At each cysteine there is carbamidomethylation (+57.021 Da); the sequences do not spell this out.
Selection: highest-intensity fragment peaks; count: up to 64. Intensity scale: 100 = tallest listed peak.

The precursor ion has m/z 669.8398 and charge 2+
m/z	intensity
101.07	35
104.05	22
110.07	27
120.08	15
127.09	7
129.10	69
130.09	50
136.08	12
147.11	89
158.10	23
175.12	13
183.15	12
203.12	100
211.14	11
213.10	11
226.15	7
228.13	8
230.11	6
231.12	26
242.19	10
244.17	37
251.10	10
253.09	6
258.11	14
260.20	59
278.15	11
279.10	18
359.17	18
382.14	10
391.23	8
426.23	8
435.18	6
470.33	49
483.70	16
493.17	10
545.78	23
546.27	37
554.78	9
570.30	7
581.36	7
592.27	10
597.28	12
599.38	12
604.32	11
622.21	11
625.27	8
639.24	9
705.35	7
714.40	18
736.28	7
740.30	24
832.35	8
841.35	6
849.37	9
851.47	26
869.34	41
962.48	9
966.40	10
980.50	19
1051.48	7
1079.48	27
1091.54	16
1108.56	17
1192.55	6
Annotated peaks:
y1+	147.11
y2+	260.20
y4+	470.33
y5+	599.38
y6+	714.40
y7+	851.47
y7++	426.23
y8+	980.50
y9+	1108.56
y9++	554.78
y10++	604.32
b2+	231.12
b3+	359.17
b5+	625.27
b6+	740.30
b7+	869.34
b7++	435.18
b8+	966.40
b8++	483.70
b9+	1079.48
y1-H2O+	129.10
y1-NH3+	130.09
y2-H2O+	242.19
y5-H2O+	581.36
y9-NH3+	1091.54
y9-H2O++	545.78
y9-NH3++	546.27
a2+	203.12
a5+	597.28
a7+	841.35
a9+	1051.48
internal PI-CO	183.15
internal PI	211.14
internal VQ	228.13
internal QE-CO	230.11
internal HD	253.09
internal QE	258.11
internal EHD	382.14
immonium Q	101.07
immonium M	104.05
immonium H	110.07
Proposed sequence: MVQEHDEPILK
Probability: 0.99
PTMs: none
Monoisotopic mass: 1337.6649 Da
Precursor mass error: +0.1 ppm
Intensity explained: 79%
From protein: Nucleosome assembly protein 1-like 1 (NAP1L1, P55209)
Residues: 184-194
Precursor neutral mass: 1337.665 Da

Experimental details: The sample is from Homo sapiens. Which fragmentation method? HCD.